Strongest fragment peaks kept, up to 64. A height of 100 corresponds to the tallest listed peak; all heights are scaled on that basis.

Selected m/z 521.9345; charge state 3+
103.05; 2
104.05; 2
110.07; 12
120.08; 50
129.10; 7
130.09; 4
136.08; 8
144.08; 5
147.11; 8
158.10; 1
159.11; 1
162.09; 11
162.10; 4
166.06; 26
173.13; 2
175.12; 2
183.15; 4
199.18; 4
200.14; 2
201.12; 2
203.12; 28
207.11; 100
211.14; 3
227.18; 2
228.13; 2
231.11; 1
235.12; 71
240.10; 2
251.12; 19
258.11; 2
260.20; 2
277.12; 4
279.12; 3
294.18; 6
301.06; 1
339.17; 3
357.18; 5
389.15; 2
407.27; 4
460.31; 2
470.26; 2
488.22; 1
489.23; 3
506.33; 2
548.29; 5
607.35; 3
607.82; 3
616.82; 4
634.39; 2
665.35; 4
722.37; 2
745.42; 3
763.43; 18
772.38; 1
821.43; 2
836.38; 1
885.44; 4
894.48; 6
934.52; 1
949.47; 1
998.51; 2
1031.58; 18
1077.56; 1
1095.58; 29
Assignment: SFPHPLYDM[+15.9949]SLLK
Match confidence: 99%
Lower-ranked matches: none close
Molecular formula: C73H110N16O20S
Error: +0.9 ppm
Intensity explained: 67%
Protein: Prostate-specific antigen (KLK3, P07288)
Species: Homo sapiens
Fragment annotation: y1 147.11; y2 260.20; y4 460.31; y5 607.35; y6 722.37; y7 885.44; y8 998.51; y9 1095.58; y9²⁺ 548.29; y10²⁺ 616.82; y11²⁺ 665.35; y1-H2O 129.10; y1-NH3 130.09; y7-CH4SO 821.43; y9-CH4SO 1031.58; y9-H2O 1077.56; y10-H2O²⁺ 607.82; a2 207.11; internal SL-CO 173.13; internal PL-CO 183.15; internal LL-CO 199.18; internal SL 201.12; internal PL 211.14; internal LL 227.18; internal PH 235.12; internal PLYD 489.23; imm M 104.05; imm H 110.07; imm F 120.08; imm Y 136.08

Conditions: Sample source (organism): Homo sapiens. The sample: material: prostate tissue, formalin-fixed paraffin-embedded; method: Super-SILAC spike-in standard, SAX fractionation, Q Exactive; extract: whole cell protein extract, FASP digest. Acquired with HCD fragmentation.